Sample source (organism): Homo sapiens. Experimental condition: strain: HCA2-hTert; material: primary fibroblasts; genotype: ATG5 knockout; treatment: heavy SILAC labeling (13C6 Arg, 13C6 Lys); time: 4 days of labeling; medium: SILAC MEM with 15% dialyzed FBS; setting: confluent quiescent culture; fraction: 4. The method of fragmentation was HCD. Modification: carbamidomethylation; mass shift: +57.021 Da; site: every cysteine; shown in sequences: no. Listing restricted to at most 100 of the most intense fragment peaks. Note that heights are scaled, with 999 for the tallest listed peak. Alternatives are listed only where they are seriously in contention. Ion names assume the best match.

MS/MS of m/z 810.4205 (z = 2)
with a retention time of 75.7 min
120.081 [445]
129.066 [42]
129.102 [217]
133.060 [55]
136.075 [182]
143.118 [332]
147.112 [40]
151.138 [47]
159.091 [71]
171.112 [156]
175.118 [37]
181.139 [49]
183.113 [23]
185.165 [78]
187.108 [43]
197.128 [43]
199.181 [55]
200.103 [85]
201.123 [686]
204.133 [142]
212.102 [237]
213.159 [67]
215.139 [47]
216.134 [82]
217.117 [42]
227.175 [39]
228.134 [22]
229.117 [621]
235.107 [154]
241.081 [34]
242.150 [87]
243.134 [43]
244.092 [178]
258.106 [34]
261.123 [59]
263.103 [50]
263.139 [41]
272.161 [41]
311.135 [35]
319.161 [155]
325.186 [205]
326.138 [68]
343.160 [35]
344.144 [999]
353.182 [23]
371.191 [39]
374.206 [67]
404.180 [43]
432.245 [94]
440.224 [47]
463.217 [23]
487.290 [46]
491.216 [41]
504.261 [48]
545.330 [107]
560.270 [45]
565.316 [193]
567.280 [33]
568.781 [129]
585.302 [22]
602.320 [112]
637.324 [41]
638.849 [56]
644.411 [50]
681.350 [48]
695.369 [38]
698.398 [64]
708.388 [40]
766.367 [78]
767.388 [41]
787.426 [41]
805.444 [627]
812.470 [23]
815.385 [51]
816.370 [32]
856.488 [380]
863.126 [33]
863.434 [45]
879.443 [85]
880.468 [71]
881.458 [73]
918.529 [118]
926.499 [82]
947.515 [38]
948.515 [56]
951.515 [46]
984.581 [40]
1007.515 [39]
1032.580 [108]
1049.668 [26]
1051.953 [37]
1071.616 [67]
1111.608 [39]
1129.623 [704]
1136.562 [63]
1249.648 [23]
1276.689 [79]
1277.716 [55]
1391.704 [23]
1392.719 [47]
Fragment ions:
147.11	y1
204.13	y2
319.16	y3
432.25	y4
545.33	y5
708.39	y6
805.44	y7
918.53	y8
1032.58	y9
1129.62	y10
565.32	y10^2
1276.69	y11
638.85	y11^2
1391.70	y12
229.12	b2
344.14	b3
491.22	b4
815.39	b7
129.10	y1-H2O
187.11	y2-NH3
787.43	y7-H2O
1111.61	y10-H2O
326.14	b3-H2O
201.12	a2
463.22	a4
199.18	int. LL-CO
212.10	int. PN
227.18	int. LL
228.13	int. NL
235.11	int. DF-CO
261.12	int. PY
263.10	int. DF
325.19	int. PNL
374.21	int. LPY
487.29	int. LPYL
585.30	int. PNLPY
602.32	int. PYLLD
120.08	imm(F)
136.08	imm(Y)
Proposed sequence: DLDFPNLPYLLDGK
Match probability: 99%
Lower-ranked matches: none
Modifications: none
Calculated mass: 1618.8243 Da
Bond coverage: 12 of 13
Source protein: Glutathione S-transferase Mu 3 (GSTM3, P21266)
Stretches of unproven order: D1-L2